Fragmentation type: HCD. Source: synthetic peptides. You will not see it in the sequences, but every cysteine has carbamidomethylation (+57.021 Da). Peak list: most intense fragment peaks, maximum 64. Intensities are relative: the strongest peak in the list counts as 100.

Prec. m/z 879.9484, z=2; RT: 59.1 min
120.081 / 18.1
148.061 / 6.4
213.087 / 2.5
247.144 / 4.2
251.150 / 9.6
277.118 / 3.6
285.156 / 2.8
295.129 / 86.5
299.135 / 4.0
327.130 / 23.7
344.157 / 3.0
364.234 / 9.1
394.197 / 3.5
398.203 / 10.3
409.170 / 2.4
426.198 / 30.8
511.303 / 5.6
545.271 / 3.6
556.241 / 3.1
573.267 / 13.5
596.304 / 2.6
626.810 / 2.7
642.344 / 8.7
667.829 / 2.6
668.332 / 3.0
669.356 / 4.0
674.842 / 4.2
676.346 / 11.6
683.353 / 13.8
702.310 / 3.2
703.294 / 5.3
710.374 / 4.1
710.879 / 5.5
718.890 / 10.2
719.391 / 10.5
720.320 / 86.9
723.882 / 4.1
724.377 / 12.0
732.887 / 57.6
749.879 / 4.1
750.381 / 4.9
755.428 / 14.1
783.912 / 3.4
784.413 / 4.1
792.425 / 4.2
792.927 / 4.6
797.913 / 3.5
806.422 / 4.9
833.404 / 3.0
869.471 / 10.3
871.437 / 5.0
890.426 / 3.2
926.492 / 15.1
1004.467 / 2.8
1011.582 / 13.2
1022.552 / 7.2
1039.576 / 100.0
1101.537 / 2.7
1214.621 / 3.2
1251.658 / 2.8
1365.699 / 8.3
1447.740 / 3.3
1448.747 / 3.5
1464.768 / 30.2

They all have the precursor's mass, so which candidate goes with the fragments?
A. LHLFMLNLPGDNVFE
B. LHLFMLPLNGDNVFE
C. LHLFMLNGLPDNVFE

Pick C, LHLFMLNGLPDNVFE. b and y ions matched in the spectrum: 17 for A, 15 for B and 21 for C.

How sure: 99%
Fragment matches:
| m/z | ion |
|---|---|
| 148.061 | y1+ |
| 295.129 | y2+ |
| 394.197 | y3+ |
| 720.320 | y6+ |
| 833.404 | y7+ |
| 890.426 | y8+ |
| 1004.467 | y9+ |
| 251.150 | b2+ |
| 364.234 | b3+ |
| 511.303 | b4+ |
| 642.344 | b5+ |
| 755.428 | b6+ |
| 869.471 | b7+ |
| 926.492 | b8+ |
| 1039.576 | b9+ |
| 1251.658 | b11+ |
| 1365.699 | b12+ |
| 683.353 | b12++ |
| 1464.768 | b13+ |
| 732.887 | b13++ |
| 806.422 | b14++ |
| 277.118 | y2-H2O+ |
| 702.310 | y6-H2O+ |
| 703.294 | y6-NH3+ |
| 1022.552 | b9-NH3+ |
| 674.842 | b12-NH3++ |
| 1447.740 | b13-NH3+ |
| 723.882 | b13-H2O++ |
| 724.377 | b13-NH3++ |
| 797.913 | b14-NH3++ |
| 1011.582 | a9+ |
| 871.437 | prec-NH3++ |
| 213.087 | internal-PD |
| 247.144 | internal-VF |
| 285.156 | internal-LNG |
| 327.130 | internal-PDN |
| 426.198 | internal-PDNV |
| 573.267 | internal-PDNVF |
| 120.081 | immonium F |
| 1448.747 | b13-NH3+ isotope |